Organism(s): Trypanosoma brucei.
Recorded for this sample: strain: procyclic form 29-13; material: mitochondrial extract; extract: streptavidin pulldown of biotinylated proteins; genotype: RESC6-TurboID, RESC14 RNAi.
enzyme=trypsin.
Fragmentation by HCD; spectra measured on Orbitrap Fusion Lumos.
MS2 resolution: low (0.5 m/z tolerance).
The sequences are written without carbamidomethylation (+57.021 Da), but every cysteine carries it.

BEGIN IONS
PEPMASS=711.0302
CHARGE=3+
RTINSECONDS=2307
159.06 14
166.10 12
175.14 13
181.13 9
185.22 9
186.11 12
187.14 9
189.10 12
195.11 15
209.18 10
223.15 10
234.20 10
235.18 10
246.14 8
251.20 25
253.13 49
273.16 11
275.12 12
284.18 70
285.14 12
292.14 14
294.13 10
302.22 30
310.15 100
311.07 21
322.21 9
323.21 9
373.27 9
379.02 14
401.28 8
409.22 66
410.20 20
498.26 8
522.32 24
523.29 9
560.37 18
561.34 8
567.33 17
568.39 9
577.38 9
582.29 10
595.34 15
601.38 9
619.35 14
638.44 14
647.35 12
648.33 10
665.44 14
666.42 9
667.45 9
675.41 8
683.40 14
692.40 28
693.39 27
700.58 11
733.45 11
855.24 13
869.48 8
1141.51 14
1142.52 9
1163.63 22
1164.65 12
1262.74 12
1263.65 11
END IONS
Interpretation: IHATPVLHVNSNDVEACVR 99%
Modified residues: only the fixed ones
Calculated mass: 2130.0640 Da
Intensity explained: 33%
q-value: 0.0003
Protein match: 2-oxoglutarate dehydrogenase subunit, putative (Tb11.47.0004, Q387A7)
Taxon: Trypanosoma brucei
Observed mass: 2130.069 Da
Order taken from the database: I1-H2, P5-V6, N10-D13, V14-E15, A16-V18
Assignments:
| m/z | ion |
|---|---|
| 175.14 | y1 |
| 223.15 | a2 |
| 251.20 | b2 |
| 253.13 | y4(2+) |
| 294.13 | a3 |
| 310.15 | b6(2+) |
| 322.21 | b3 |
| 582.29 | y10(2+) |
| 601.38 | b6-H2O |
| 619.35 | b6 |
| 700.58 | y12(2+) |
| 733.45 | y6 |
| 855.24 | y15(2+) |
| 869.48 | b8 |
| 1163.63 | y10 |
| 1164.65 | y10 M+1 |
| 1262.74 | y11 |
| 1263.65 | y11 M+1 |